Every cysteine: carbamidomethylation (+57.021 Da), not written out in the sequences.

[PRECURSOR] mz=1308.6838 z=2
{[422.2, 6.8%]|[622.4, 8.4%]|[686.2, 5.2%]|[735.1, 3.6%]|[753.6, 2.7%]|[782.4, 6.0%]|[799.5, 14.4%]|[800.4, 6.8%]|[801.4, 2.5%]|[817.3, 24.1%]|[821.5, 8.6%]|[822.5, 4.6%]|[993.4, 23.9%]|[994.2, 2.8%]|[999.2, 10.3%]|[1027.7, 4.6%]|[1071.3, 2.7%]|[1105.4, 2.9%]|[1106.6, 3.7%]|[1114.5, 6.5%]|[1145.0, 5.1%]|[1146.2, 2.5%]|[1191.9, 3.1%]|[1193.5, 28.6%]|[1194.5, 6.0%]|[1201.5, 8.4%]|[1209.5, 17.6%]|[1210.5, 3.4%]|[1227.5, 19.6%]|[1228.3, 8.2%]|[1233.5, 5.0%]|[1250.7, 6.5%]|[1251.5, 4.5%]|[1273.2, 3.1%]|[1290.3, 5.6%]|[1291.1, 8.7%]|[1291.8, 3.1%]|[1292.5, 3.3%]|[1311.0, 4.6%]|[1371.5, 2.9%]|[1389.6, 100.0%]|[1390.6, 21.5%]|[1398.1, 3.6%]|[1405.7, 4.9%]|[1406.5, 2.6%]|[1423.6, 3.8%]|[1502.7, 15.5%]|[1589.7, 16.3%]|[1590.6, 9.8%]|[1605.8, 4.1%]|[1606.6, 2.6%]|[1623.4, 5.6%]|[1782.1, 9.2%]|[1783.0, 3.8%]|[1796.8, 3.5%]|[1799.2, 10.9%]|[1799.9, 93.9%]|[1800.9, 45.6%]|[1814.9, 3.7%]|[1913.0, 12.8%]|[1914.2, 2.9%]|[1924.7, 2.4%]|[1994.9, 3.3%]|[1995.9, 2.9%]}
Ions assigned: no assignments
Putative peptide: not identified

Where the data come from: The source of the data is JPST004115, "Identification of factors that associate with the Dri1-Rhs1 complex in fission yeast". Experimental condition: organism: Schizosaccharomyces pombe; treatment: mock pull-down. Protease used: trypsin. Mass spectrometer LTQ Orbitrap, fragmentation CID. Fragments were measured at unit resolution, so match them within 0.5 m/z.